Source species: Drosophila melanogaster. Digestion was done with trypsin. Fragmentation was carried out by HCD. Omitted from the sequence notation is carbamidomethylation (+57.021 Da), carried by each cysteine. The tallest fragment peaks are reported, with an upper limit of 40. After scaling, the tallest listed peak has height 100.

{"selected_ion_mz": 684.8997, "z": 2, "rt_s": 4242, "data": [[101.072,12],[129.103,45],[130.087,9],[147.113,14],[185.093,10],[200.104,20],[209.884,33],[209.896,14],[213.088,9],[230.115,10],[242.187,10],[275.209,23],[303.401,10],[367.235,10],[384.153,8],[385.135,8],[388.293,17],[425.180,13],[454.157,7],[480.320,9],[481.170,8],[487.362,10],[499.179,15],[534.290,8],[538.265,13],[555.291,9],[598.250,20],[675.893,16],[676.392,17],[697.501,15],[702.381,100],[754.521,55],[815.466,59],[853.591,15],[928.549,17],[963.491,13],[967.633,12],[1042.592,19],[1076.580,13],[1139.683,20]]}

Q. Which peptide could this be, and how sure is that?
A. QTGDNVGPIVIKK
Assignment confidence: near certain

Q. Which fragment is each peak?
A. a1 at 101.07, y1-18 at 129.10, y1-17 at 130.09, y1 at 147.11, b2-17 at 213.09, b2 at 230.12, int IK at 242.19, y2 at 275.21, int VGPI at 367.24, b4-18 at 384.15, b4-17 at 385.14, y3 at 388.29, y4 at 487.36, b5-17 at 499.18, b6-17 at 598.25, p-18^2 at 675.89, p-17^2 at 676.39, y6 at 697.50, y7 at 754.52, y8 at 853.59, b10-18 at 963.49, y9 at 967.63, b11-18 at 1076.58, y11 at 1139.68
Further peaks fit a co-eluting peptide: GAAQNIIPASTGAAK (2+, m/z 685.38): b3 at 200.10, y6 at 534.29, b6 at 555.29, y8 at 702.38, y9 at 815.47, y10 at 928.55, y11 at 1042.59